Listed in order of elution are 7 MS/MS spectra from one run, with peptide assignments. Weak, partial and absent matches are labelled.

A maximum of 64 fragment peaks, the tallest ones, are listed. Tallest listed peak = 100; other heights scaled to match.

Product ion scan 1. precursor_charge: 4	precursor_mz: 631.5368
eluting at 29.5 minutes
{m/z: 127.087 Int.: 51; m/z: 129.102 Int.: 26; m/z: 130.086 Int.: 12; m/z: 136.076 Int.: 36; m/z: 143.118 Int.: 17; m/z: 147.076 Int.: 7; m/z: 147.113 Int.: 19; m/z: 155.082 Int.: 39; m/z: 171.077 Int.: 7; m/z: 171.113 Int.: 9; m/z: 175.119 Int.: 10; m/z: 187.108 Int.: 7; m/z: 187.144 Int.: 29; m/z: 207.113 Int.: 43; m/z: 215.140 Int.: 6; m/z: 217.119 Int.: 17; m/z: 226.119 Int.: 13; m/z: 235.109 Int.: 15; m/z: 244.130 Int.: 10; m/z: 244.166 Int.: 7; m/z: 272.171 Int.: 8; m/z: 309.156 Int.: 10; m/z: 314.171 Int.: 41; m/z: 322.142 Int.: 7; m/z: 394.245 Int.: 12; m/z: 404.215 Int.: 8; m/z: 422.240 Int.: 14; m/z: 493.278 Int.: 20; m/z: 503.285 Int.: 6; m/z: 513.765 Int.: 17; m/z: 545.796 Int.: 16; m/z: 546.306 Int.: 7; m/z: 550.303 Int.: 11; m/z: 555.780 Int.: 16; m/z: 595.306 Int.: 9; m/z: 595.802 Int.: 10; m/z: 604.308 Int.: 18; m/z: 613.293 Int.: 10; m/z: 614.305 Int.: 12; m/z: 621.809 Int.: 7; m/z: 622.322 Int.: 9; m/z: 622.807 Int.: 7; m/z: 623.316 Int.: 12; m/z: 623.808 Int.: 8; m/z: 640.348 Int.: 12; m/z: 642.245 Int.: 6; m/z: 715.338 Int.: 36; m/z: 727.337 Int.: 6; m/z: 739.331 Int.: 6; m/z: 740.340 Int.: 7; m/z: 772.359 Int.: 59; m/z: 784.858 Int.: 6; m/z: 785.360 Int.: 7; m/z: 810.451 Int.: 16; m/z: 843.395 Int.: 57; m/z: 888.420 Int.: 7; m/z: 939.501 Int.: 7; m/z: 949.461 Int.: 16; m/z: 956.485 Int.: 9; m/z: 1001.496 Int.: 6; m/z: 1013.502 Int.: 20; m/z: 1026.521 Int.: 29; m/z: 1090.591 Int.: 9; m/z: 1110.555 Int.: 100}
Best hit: TIPQGDEDVDGNGHGTHC(cam)SGTIAGK, probability 0.60
Observed mass: 2522.118 Da
Assignments: 129.102 -> y1-H2O | 130.086 -> y1-NH3 | 147.113 -> y1 | 187.108 -> y2-NH3 | 187.144 -> a2 | 215.140 -> b2 | 422.240 -> b4-H2O | 613.293 -> y12^2 | 727.337 -> y15^2 | 784.858 -> y16^2 | 785.360 -> y16^2 M+1

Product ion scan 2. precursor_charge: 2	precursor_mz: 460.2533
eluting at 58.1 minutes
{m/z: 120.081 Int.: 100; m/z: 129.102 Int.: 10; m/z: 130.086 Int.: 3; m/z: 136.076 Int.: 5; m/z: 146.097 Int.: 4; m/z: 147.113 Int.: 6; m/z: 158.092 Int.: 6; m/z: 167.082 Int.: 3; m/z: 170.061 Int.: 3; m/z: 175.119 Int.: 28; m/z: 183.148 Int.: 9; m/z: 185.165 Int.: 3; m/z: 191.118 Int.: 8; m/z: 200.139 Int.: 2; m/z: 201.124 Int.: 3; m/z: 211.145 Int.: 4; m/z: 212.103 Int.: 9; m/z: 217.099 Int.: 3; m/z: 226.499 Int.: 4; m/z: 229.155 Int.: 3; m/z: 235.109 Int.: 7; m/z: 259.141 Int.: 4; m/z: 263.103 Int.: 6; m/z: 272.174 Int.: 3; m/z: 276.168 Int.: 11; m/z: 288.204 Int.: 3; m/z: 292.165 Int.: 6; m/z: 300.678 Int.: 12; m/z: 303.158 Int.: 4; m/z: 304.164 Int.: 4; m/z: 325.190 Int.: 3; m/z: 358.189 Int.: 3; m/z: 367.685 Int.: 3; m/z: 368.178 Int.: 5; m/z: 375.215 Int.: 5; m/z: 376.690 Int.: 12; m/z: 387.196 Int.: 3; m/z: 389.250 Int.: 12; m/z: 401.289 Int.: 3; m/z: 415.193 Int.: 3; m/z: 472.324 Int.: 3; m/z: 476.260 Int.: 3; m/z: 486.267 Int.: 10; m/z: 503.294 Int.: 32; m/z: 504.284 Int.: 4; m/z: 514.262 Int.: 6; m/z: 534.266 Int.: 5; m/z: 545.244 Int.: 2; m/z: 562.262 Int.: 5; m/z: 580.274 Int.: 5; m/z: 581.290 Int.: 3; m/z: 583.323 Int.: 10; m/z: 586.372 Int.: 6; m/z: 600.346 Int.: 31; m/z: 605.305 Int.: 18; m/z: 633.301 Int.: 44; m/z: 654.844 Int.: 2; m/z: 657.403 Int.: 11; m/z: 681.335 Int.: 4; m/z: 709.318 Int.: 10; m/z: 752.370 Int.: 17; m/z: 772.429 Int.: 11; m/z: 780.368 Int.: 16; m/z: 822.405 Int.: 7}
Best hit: FDANAILR, probability 0.99
PTMs: none
Calculated monoisotopic mass: 918.4923 Da
Intensity explained: 31%
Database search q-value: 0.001
Observed mass: 918.492 Da
Order taken from the database: none
Assignments: 120.081 -> Imm-F | 158.092 -> y1-NH3 | 175.119 -> y1 | 235.109 -> a2 | 263.103 -> b2 | 288.204 -> y2 | 401.289 -> y3 | 472.324 -> y4 | 586.372 -> y5 | 657.403 -> y6 | 772.429 -> y7

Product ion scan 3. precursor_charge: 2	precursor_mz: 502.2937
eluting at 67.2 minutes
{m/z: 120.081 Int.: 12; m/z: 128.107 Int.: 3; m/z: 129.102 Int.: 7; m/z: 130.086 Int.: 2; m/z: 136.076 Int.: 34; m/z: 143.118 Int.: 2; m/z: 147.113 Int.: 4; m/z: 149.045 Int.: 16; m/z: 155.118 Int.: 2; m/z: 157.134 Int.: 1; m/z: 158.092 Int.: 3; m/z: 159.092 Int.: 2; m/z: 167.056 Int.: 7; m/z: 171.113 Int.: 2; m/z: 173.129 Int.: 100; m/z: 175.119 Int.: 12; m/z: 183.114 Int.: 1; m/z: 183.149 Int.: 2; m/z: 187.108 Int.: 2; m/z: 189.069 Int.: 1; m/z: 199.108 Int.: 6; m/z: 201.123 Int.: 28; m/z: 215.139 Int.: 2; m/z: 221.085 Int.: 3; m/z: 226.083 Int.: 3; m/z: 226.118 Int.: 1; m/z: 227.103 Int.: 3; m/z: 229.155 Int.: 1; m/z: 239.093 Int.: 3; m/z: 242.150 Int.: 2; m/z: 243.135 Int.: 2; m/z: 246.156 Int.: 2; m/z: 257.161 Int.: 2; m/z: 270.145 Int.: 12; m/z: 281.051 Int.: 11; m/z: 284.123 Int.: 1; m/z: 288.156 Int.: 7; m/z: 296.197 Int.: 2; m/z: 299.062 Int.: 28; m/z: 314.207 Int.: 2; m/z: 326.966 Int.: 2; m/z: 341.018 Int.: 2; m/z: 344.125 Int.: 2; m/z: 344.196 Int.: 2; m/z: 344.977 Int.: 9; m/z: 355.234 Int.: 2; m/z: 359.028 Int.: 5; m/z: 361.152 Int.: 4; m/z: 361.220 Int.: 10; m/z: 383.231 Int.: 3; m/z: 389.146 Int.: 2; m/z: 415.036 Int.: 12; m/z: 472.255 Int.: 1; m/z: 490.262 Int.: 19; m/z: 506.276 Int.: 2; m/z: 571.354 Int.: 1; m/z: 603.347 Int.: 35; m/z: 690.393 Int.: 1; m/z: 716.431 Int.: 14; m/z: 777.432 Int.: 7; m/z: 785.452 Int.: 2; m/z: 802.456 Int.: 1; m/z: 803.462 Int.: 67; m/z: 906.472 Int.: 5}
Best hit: SLSLLESVR, probability 0.95
PTMs: none
Calculated monoisotopic mass: 1002.5710 Da
Intensity explained: 60%
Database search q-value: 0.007
Source protein: Vacuolar protein sorting-associated protein 17 (VPS17, A0ABP0DDV2)
Observed mass: 1002.573 Da
Order taken from the database: S1-L2, S7-V8
Assignments: 158.092 -> y1-NH3 | 173.129 -> a2 | 175.119 -> y1 | 183.114 -> b2-H2O | 187.108 -> int SV | 201.123 -> b2 | 215.139 -> int LE-CO | 243.135 -> int LE | 257.161 -> y2-NH3 | 270.145 -> b3-H2O | 288.156 -> b3 | 296.197 -> int LSL-H2O | 314.207 -> int LSL | 344.196 -> y3-NH3 | 361.220 -> y3 | 383.231 -> b4-H2O | 472.255 -> y4-H2O | 490.262 -> y4 | 603.347 -> y5 | 716.431 -> y6 | 785.452 -> y7-H2O | 803.462 -> y7

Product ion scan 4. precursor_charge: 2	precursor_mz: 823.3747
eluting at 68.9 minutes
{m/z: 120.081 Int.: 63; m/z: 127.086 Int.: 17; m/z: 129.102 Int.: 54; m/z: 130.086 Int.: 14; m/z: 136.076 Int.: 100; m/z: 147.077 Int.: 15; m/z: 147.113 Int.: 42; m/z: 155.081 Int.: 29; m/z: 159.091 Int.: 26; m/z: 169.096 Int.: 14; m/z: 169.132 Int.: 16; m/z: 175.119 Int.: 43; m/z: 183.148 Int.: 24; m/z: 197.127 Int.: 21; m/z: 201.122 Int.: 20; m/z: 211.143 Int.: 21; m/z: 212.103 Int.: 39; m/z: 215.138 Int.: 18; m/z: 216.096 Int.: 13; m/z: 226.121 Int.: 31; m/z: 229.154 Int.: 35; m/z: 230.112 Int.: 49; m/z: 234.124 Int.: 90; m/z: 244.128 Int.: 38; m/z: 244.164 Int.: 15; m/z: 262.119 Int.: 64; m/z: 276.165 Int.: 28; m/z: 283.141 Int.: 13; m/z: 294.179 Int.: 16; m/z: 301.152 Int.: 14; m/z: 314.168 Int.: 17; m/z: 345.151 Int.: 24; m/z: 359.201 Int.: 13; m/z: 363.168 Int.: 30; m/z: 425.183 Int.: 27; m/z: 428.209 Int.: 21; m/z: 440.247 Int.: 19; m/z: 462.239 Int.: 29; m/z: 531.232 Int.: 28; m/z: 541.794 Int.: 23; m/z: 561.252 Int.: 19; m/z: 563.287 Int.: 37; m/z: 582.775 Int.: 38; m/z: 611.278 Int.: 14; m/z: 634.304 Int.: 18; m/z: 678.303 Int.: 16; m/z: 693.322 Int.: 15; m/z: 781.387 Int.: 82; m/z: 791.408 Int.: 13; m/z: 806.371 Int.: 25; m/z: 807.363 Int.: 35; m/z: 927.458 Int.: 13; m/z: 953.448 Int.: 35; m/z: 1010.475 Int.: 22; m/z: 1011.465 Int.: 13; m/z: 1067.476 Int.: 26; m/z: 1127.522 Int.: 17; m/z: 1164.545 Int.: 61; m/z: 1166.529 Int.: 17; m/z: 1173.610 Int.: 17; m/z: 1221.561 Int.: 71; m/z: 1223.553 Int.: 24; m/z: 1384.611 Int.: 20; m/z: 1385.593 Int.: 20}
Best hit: NFYGPGGPYENFAGR, probability 0.99
PTMs: none
Calculated monoisotopic mass: 1644.7321 Da
Intensity explained: 40%
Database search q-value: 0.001
Source protein: Dihydrodipicolinate synthase (DAP1, A0ABP0BMB1)
Observed mass: 1644.735 Da
Order taken from the database: N1-F2, P8-Y9, E10-G14
Assignments: 120.081 -> Imm-F | 136.076 -> Imm-Y | 175.119 -> y1 | 212.103 -> int GPG | 234.124 -> a2 | 262.119 -> b2 | 425.183 -> b3 | 561.252 -> b5-H2O | 582.775 -> y11^2 | 611.278 -> y12^2 | 693.322 -> y6 | 953.448 -> y8 | 1010.475 -> y9 | 1067.476 -> y10 | 1164.545 -> y11 | 1221.561 -> y12 | 1384.611 -> y13

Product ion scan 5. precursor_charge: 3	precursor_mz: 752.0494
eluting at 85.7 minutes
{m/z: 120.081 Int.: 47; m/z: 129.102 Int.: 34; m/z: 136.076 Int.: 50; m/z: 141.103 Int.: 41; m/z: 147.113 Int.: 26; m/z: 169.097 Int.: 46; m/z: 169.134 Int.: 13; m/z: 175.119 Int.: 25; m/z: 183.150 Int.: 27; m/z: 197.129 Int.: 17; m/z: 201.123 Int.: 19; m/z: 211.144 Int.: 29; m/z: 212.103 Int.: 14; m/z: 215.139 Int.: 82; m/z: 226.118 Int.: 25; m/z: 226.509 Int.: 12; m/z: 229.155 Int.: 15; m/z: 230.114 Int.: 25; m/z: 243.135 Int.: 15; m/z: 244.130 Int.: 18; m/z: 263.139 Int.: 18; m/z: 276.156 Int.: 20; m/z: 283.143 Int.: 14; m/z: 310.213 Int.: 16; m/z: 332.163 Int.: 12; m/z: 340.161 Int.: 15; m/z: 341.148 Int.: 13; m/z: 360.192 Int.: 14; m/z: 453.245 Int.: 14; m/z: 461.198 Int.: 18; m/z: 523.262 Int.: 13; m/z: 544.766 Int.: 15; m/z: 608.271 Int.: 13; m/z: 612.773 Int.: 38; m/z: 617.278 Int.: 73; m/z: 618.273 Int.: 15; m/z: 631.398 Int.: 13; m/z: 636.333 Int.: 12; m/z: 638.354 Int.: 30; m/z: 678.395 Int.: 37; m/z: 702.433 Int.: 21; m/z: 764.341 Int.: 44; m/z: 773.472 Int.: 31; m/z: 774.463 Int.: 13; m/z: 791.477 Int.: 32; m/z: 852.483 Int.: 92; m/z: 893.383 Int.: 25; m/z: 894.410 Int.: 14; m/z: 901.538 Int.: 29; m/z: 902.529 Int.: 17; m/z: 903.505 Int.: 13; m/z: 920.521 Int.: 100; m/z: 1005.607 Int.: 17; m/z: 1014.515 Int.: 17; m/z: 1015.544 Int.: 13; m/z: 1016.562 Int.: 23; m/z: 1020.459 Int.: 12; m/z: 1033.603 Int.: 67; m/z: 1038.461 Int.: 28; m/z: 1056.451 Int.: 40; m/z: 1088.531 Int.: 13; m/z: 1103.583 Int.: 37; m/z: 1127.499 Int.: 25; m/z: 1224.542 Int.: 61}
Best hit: DGSIHAGNASQISDGAAAVLLMR, probability 0.90
PTMs: none
Calculated monoisotopic mass: 2253.1172 Da
Intensity explained: 14%
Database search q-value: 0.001
Observed mass: 2253.126 Da
Order taken from the database: D1-Q11, G15-A16, V19-M22
Assignments: 175.119 -> y1 | 631.398 -> y5 | 702.433 -> y6 | 773.472 -> y7 | 893.383 -> b10-NH3 | 901.538 -> y9 | 1016.562 -> y10 | 1020.459 -> b11-H2O | 1038.461 -> b11 | 1103.583 -> y11

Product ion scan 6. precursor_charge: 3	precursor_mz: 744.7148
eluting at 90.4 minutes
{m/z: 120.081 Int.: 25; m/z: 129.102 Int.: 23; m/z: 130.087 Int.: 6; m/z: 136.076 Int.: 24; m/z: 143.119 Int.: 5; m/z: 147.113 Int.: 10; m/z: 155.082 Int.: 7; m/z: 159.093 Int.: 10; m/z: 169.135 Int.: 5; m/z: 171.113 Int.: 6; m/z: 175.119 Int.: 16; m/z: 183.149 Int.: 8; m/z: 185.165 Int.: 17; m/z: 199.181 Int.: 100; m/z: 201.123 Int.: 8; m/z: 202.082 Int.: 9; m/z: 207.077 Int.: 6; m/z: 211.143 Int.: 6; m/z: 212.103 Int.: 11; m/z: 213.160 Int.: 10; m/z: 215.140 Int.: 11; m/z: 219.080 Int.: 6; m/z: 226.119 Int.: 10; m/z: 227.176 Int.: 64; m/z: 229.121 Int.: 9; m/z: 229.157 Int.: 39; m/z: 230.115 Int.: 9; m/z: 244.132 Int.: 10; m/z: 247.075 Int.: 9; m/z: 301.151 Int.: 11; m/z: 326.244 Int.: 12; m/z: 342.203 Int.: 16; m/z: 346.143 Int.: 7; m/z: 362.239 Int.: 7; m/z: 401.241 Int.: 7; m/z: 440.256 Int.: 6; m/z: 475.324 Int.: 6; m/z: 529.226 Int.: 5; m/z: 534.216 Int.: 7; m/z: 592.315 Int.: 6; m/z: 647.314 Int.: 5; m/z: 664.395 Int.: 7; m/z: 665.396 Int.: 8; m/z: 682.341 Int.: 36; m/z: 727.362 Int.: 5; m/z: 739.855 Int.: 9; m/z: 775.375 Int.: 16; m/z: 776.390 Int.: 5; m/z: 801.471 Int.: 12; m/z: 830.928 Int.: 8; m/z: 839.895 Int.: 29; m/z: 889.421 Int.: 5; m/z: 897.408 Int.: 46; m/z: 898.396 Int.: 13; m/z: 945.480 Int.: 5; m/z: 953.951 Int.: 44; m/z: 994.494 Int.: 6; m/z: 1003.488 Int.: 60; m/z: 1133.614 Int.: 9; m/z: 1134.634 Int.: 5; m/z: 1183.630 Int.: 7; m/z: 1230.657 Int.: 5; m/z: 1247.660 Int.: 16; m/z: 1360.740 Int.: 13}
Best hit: LIVLDEADSMTQDAQSALRR, probability 0.90
PTMs: none
Calculated monoisotopic mass: 2231.1216 Da
Intensity explained: 53%
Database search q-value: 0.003
Observed mass: 2231.123 Da
Order taken from the database: S9-D13, A14-R19
Assignments: 175.119 -> y1 | 185.165 -> int IV-CO | 199.181 -> a2 | 212.103 -> int TQ-H2O | 213.160 -> int IV | 219.080 -> int SM | 227.176 -> b2 | 230.115 -> int TQ | 326.244 -> b3 | 401.241 -> y7^2 | 682.341 -> y12^2 | 739.855 -> y13^2 | 775.375 -> y14^2 | 801.471 -> y7 | 839.895 -> y15^2 | 897.408 -> y16^2 | 953.951 -> y17^2 | 1003.488 -> y18^2

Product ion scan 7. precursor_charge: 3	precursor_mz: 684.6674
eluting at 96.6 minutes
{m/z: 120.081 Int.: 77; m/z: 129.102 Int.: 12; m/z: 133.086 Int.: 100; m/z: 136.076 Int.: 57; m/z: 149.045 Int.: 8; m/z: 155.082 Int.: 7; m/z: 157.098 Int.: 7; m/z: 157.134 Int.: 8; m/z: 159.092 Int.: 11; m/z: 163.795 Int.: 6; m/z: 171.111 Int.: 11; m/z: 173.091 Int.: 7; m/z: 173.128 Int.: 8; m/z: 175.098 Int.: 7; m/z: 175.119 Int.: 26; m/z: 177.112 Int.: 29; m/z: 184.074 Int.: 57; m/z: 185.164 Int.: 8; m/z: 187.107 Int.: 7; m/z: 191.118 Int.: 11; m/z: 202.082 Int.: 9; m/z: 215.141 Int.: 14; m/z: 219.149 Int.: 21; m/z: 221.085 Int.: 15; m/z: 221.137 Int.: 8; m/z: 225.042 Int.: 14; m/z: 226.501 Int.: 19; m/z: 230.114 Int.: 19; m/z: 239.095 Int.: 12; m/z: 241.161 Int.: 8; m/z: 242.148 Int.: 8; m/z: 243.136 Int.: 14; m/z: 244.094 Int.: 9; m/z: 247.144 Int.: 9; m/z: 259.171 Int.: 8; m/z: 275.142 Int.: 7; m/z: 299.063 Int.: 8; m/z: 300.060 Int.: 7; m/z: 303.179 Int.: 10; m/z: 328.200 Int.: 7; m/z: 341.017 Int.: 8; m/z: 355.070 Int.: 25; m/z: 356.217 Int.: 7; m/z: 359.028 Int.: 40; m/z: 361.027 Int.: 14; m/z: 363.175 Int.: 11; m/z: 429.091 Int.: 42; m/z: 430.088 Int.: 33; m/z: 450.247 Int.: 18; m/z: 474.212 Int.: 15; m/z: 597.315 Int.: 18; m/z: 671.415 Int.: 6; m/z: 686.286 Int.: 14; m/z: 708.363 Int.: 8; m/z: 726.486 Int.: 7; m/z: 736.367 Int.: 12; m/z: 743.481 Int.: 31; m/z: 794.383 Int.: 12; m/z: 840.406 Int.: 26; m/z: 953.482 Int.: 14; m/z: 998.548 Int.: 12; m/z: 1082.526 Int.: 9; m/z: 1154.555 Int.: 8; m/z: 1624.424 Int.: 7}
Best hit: FVADGVFYAELNEFFQR, probability 0.98
PTMs: none
Calculated monoisotopic mass: 2050.9789 Da
Intensity explained: 28%
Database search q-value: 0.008
Observed mass: 2050.980 Da
Order taken from the database: F1-V2, A3-F7, Y8-A9, N12-E13
Assignments: 120.081 -> Imm-F | 136.076 -> Imm-Y | 175.119 -> y1 | 219.149 -> a2 | 244.094 -> int ADG | 247.144 -> b2 | 303.179 -> y2 | 450.247 -> y3 | 597.315 -> y4 | 736.367 -> b7 | 840.406 -> y6 | 953.482 -> y7 | 1082.526 -> y8

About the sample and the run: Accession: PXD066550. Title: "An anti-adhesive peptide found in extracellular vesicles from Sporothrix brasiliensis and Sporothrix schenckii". Source species: Sporothrix sp. Proteolysis: trypsin. Note that the data were acquired on Orbitrap Exploris 480 with HCD fragmentation.